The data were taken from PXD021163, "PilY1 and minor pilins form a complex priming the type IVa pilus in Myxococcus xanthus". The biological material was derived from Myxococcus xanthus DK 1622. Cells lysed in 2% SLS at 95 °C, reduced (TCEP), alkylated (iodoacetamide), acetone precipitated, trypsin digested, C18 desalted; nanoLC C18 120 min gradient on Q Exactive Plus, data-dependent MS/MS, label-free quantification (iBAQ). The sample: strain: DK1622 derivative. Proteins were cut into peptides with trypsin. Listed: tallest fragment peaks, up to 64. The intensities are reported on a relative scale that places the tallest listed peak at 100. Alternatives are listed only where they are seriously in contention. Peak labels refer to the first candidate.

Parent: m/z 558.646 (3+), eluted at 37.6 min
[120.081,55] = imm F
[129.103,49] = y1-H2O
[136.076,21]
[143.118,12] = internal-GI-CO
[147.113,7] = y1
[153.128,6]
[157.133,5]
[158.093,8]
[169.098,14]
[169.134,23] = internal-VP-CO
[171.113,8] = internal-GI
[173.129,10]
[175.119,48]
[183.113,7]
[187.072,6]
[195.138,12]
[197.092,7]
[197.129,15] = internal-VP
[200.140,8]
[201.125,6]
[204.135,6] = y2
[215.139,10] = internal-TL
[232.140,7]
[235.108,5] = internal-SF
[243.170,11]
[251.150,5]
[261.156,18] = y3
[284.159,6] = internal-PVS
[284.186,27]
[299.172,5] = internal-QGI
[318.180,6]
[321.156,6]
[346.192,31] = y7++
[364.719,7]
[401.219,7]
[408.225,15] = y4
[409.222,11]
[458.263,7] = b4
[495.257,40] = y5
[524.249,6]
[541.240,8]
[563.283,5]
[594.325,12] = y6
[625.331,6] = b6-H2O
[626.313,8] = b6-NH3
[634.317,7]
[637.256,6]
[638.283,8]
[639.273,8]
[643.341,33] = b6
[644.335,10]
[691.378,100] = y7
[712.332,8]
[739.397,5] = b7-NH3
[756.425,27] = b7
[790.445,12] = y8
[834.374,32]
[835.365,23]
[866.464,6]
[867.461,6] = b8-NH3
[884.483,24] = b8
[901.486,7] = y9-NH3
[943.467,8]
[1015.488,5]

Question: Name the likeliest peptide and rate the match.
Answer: KTLDQGIQVPVSFGGK - very strong, 99%

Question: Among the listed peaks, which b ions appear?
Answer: b4, b6, b7 and b8.

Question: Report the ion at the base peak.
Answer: The signal at m/z 691.378 is annotated y7: the last 7 residues (PVSFGGK), charge 1+.

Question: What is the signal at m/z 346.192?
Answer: mz=346.192; ion=y7++; description=the last 7 residues (PVSFGGK), charge 2+

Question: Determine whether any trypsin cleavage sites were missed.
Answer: Cleavage did not occur after K1; the total is 1.